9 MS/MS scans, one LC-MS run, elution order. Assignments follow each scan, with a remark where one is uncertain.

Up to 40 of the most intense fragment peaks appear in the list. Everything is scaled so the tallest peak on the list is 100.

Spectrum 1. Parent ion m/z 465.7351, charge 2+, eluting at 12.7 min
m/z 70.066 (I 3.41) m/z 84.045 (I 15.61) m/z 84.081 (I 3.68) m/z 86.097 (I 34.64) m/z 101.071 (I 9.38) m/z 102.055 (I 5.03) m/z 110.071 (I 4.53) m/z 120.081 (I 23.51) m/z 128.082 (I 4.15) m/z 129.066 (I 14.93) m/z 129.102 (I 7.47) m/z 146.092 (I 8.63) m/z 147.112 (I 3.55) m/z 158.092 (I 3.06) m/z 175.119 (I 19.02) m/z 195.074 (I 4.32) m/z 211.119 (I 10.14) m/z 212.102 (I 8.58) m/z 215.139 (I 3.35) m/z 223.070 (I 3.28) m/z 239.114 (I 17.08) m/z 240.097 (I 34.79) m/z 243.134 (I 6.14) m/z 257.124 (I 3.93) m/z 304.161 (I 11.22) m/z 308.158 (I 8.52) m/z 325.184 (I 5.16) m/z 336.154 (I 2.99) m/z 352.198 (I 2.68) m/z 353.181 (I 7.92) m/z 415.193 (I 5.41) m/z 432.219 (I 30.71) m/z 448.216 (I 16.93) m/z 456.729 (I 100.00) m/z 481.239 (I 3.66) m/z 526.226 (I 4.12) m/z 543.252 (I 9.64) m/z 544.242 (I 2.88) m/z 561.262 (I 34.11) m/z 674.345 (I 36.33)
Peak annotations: 175.119 y1 +R; 304.161 y2 +E; 432.219 y3 +Q; 561.262 y4 +E; 674.345 y5 +L; 257.124 b2 +QQ; 158.092 y1-NH3; 415.193 y3-NH3; 543.252 y4-H2O; 239.114 b2-H2O; 240.097 b2-NH3; 352.198 b3-H2O; 353.181 b3-NH3; 481.239 b4-H2O; 101.071 a1; 456.729 p-H2O(2+); 215.139 internal LE-CO; 243.134 internal LE; 84.045 Imm-E-H2O; 86.097 Imm-L/I; 102.055 Imm-E
Candidate sequences: {"QQLEQER": 0.90}
Theoretical neutral mass: 929.4567 Da | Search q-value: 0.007 | Protein match: Drebrin-like protein (DBNL, A6H7G2) | Residues: 203-209 | Organism: Bos taurus

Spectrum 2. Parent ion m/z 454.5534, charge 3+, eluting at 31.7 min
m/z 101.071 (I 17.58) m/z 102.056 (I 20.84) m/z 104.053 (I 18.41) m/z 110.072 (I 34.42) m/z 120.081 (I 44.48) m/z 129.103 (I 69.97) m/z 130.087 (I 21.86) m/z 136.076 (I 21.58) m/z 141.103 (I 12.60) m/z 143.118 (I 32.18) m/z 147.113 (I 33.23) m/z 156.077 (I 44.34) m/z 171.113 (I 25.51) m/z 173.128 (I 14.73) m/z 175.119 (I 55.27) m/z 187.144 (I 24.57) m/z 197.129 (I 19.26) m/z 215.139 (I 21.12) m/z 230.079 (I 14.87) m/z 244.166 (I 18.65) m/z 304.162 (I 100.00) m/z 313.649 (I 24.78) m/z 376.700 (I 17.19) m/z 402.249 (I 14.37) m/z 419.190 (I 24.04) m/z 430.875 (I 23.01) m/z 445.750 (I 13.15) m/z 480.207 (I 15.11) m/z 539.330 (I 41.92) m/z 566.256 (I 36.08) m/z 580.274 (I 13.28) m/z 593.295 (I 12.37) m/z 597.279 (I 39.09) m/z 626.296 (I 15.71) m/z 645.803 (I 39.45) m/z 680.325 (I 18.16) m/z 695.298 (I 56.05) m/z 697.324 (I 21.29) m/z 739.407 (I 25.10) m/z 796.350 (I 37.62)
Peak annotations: nothing assigned
Candidate sequences: no reliable match

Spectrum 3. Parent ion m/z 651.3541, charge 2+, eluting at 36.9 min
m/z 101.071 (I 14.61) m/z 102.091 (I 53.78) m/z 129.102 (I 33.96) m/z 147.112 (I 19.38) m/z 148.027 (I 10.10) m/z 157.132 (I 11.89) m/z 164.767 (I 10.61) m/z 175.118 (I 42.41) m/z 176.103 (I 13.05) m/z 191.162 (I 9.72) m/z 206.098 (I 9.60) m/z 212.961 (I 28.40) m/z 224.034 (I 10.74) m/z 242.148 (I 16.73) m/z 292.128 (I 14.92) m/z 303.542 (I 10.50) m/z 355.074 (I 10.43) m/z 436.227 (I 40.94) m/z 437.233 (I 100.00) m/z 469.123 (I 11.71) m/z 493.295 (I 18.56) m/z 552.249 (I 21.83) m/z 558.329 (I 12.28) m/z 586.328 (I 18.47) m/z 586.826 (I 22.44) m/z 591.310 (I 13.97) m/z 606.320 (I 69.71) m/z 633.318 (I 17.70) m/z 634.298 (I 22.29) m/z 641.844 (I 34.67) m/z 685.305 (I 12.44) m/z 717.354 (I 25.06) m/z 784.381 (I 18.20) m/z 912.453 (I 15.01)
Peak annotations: nothing assigned
Candidate sequences: no reliable match

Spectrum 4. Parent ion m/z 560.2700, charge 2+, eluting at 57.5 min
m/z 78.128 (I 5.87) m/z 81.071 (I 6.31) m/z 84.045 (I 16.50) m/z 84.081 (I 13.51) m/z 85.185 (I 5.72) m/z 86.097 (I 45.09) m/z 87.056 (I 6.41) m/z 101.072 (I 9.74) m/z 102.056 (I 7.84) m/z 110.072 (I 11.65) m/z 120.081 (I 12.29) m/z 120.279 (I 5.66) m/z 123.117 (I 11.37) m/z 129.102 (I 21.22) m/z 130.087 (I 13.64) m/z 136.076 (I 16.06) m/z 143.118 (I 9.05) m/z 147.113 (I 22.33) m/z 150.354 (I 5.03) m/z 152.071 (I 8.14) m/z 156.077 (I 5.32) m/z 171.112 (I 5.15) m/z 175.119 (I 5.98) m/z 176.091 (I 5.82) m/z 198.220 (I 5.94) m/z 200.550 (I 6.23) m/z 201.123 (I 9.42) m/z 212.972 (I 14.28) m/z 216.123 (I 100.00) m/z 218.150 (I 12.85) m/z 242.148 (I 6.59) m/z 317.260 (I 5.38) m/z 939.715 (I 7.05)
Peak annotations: nothing assigned
Candidate sequences: not identified

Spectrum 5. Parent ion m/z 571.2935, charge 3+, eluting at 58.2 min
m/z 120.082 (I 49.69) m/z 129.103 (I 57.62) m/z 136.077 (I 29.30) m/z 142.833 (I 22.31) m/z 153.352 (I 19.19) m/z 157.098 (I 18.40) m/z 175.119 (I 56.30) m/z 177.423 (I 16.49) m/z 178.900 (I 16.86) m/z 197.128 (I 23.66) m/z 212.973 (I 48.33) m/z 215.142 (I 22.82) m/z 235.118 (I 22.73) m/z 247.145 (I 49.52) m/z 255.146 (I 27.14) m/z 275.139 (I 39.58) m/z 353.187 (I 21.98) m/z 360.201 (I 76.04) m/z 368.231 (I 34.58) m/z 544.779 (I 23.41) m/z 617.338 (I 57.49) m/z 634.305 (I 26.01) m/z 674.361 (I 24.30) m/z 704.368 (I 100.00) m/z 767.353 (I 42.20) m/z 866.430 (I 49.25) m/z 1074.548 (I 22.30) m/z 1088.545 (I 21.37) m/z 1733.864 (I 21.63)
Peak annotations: nothing assigned
Candidate sequences: no reliable match

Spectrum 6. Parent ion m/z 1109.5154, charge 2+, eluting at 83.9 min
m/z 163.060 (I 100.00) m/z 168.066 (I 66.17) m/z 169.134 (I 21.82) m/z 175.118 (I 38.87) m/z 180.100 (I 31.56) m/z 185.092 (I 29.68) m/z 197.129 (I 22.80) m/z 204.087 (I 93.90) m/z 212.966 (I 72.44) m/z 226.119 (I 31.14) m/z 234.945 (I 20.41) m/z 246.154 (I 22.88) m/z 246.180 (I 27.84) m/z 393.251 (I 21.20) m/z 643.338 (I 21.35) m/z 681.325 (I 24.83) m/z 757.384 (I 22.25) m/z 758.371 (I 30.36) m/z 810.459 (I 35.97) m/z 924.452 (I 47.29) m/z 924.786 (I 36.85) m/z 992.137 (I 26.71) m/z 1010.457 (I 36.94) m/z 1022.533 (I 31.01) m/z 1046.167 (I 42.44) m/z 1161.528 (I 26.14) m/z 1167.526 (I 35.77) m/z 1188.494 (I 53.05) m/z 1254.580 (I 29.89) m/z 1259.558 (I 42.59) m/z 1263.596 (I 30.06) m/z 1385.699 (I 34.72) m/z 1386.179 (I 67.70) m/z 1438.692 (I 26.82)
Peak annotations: nothing assigned
Candidate sequences: unassigned

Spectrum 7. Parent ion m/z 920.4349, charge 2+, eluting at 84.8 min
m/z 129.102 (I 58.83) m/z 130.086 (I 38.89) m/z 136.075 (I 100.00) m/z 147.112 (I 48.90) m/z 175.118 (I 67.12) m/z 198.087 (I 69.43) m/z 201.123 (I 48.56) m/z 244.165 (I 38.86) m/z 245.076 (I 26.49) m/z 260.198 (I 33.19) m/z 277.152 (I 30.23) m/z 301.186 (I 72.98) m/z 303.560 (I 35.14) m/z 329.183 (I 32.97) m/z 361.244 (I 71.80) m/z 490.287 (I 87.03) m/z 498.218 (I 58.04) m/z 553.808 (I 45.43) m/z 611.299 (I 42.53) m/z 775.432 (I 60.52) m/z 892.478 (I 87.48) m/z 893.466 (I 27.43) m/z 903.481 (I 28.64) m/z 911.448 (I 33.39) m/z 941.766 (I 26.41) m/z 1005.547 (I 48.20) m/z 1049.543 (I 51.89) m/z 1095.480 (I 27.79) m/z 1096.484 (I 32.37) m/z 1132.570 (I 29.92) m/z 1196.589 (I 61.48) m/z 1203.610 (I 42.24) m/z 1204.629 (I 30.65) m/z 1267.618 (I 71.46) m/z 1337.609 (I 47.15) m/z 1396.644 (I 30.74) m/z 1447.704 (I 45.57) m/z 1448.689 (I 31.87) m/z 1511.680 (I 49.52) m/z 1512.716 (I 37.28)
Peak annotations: nothing assigned
Candidate sequences: unassigned

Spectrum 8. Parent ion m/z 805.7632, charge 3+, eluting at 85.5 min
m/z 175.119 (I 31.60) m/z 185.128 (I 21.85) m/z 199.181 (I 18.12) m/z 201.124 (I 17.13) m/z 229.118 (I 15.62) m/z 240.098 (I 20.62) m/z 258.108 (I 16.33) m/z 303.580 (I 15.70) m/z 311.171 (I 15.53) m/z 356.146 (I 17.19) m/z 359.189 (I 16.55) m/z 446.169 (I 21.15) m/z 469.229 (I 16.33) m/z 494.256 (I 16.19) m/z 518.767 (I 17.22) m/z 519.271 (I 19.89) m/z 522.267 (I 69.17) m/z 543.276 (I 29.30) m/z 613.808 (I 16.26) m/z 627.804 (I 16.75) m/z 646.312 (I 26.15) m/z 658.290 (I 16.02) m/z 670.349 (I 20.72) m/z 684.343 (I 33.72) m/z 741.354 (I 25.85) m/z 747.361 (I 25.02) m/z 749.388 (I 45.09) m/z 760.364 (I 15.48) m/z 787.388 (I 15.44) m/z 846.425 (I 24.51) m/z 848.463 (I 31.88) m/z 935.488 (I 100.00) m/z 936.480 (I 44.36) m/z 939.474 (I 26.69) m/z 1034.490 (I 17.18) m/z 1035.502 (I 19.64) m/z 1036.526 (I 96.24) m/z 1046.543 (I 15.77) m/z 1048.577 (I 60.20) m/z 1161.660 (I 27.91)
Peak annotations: 175.119 y1 +R; 522.267 y4 +PYS; 749.388 y6 +NI; 848.463 y7 +V; 935.488 y8 +S; 1048.577 y9 +I; 1161.660 y10 +L; 658.290 b6; 627.804 b11(2+); 684.343 b12(2+) +L; 356.146 internal PEE; 469.229 internal PEEI
Candidate sequences: {"C[+71.0371]PSADLKPEEILISVNIPYSR": 0.90}
Theoretical neutral mass: 2414.2515 Da | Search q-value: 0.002

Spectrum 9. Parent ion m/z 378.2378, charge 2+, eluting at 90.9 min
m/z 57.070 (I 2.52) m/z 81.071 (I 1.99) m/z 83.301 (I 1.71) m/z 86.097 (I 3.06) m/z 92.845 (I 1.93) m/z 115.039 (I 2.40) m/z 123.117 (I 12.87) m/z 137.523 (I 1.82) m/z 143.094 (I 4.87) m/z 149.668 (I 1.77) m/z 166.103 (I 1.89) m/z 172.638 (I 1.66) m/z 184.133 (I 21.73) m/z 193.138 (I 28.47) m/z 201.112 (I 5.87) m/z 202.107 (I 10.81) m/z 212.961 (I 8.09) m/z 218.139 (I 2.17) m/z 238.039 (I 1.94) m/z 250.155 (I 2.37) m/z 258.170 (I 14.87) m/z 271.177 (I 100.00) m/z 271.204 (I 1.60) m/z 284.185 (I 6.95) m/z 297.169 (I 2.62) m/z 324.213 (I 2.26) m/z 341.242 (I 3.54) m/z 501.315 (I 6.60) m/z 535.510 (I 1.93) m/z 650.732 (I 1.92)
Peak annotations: nothing assigned
Candidate sequences: no confident match

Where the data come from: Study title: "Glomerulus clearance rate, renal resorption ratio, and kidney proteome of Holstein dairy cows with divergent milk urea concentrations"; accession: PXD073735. The sample under study is from Bos taurus. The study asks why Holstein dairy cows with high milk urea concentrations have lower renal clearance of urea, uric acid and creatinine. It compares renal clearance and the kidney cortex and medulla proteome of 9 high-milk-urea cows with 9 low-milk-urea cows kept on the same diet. Protease: trypsin. Instrument: Q Exactive HF.